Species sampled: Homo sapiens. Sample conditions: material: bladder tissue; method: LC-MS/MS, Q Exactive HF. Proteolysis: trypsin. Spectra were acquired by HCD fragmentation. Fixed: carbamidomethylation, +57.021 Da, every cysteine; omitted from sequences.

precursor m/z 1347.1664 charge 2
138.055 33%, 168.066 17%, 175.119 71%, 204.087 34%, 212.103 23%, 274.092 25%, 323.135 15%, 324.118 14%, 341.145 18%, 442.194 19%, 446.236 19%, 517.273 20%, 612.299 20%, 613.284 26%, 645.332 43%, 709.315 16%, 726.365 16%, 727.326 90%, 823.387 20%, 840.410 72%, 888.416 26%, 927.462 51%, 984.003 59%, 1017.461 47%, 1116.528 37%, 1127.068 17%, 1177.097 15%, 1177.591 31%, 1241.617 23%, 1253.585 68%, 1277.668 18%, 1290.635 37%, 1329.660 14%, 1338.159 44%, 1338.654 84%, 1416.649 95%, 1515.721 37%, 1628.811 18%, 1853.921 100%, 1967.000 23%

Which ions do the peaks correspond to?
y1 +R 175.119 | y4 +GVD 446.236 | y5 +A 517.273 | y7 +GA 645.332 | y9 +NE 888.416 | y10 +E 1017.461 | y11 +V 1116.528 | y12 +H 1253.585 | y13 +Y 1416.649 | y14 +V 1515.721 | y15 +L 1628.811 | y17 +PQ 1853.921 | y17++ 927.462 | y18 +L 1967.000 | y18++ 984.003 | y22++ 1177.097 | y23++ +E 1241.617 | b2 +NP 212.103 | b3 +E 341.145 | b4 +T 442.194 | b6 +GL 612.299 | b7 +D 727.326 | b8 +L 840.410 | b12 1277.668 | b3-H2O 323.135 | b3-NH3 324.118 | b7-H2O 709.315 | b8-NH3 823.387 | p-H2O++ 1338.159 | p-NH3++ 1338.654 | int. PETGLD 613.284 | y22++ M+1 1177.591

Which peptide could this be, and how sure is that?
NPETGLDLPQLVYHVENEGAAGVDR
Reliability: firm, 99%